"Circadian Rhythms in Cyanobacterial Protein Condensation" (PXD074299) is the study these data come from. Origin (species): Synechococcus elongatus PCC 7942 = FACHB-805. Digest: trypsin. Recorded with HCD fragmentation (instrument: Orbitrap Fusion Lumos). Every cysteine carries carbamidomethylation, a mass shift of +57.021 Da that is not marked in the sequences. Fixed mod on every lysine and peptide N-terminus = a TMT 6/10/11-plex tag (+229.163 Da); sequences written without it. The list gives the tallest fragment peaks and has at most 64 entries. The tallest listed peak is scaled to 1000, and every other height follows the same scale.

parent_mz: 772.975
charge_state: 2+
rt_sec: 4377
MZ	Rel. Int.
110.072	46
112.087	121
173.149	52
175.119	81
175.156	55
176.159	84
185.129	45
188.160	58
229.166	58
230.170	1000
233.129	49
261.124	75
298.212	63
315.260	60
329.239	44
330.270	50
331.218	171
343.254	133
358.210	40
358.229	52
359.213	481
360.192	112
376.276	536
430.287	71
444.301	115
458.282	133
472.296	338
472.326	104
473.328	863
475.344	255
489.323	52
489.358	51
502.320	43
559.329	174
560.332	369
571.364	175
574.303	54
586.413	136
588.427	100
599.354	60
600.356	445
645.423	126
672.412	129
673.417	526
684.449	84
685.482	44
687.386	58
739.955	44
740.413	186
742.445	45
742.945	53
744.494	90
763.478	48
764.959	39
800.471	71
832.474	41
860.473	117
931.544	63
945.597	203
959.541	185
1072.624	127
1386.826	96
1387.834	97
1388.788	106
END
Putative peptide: ELQPYVIPK
Posterior probability: 0.99
Other possibilities: n/a
Mods: only the fixed ones | Formula: C68[13C]8H123N13[15N]2O18 | Calculated mass: 1543.9380 Da | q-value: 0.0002 | Measured neutral mass: 1543.935 Da | Residues whose order the peaks leave open: P4-Y5
Ions assigned: tag ion = 230.170; int(PY-CO) = 233.129; int(PY) = 261.124; a1 = 331.218; b1 = 359.213; int(PYV) = 360.192; y1 = 376.276; a2 = 444.301; b2 = 472.296; y2 = 473.328; y3 = 586.413; b3 = 600.356; y4 = 685.482; a5 = 832.474; b5 = 860.473; a6 = 931.544; y6 = 945.597; b6 = 959.541; b7 = 1072.624